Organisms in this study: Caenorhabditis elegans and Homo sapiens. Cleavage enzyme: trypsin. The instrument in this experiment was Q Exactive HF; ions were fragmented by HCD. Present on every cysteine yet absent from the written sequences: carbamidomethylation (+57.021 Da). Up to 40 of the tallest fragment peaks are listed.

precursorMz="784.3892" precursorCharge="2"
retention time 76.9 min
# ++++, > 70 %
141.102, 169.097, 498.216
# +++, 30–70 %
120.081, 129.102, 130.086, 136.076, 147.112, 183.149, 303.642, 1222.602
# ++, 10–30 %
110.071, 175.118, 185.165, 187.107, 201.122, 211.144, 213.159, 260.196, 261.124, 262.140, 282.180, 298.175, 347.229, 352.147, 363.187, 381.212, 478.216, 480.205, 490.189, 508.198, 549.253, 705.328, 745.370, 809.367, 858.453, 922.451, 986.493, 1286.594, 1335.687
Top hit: APISNYIM[Oxidation]LADTDK
Match confidence: 0.99
Other candidates: -
PTMs: oxidation on M8
Molecular formula: C68H110N16O24S
Monoisotopic mass: 1566.7600 Da
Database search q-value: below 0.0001
From protein: Endoribonuclease Dicer (DICER1, Q9UPY3)
Protein's organism: Homo sapiens
Observed mass: 1566.764 Da
Identified fragments:
129.102 → y1-H2O
130.086 → y1-NH3
136.076 → immonium Y
141.102 → a2
147.112 → y1
169.097 → b2
262.140 → y2
282.180 → b3
298.175 → int. PIS
363.187 → y3
478.216 → y4
549.253 → y5
745.370 → y7-CH4SO
809.367 → y7
858.453 → y8-CH4SO
922.451 → y8
1286.594 → y11